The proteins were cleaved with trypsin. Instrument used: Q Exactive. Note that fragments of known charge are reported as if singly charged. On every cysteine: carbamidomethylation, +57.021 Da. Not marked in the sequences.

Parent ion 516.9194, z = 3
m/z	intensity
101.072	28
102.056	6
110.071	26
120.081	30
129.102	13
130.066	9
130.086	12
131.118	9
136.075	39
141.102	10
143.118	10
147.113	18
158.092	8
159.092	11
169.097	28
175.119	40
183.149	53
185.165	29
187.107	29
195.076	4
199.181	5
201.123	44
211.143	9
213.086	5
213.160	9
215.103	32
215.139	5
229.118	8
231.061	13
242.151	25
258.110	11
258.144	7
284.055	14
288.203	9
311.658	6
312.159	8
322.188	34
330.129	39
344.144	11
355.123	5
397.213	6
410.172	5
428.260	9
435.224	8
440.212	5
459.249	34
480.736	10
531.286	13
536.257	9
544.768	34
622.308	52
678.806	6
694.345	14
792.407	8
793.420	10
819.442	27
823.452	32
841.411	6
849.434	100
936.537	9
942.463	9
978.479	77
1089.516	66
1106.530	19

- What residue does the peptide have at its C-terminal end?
  Arginine, written R.

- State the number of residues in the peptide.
  Number of residues: 13.

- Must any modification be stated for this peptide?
  No, there is none to report.

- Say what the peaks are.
  imm Q 101.072; imm E 102.056; imm H 110.071; imm F 120.081; imm Y 136.075; y1-NH3 158.092; y1 175.119; a2 187.107; int. DL-CO 201.123; b2 215.103; int. DL 229.118; int. DD 231.061; int. LQ 242.151; int. QE 258.110; y4++ 311.658; y2 322.188; b3 330.129; int. DDL 344.144; y3 459.249; y8-H2O++ 480.736; y9-H2O++ 544.768; y4 622.308; b12-H2O++ 678.806; y6 792.407; y7 849.434; y8 978.479; y9-NH3 1089.516; y9 1106.530

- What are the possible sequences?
  1. VDDLQEGGLYHFR (confidence 0.99)

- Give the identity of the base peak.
  The annotation at m/z 849.434 is y7, which stands for the last 7 residues (GGLYHFR), charge 1+.

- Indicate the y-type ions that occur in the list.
  y1, y2, y3, y4, y6, y7, y8 and y9.

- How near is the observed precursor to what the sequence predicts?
  Calculation gives m/z 516.9196, hence an error of -0.3 ppm.

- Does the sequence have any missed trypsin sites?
  No missed cleavages.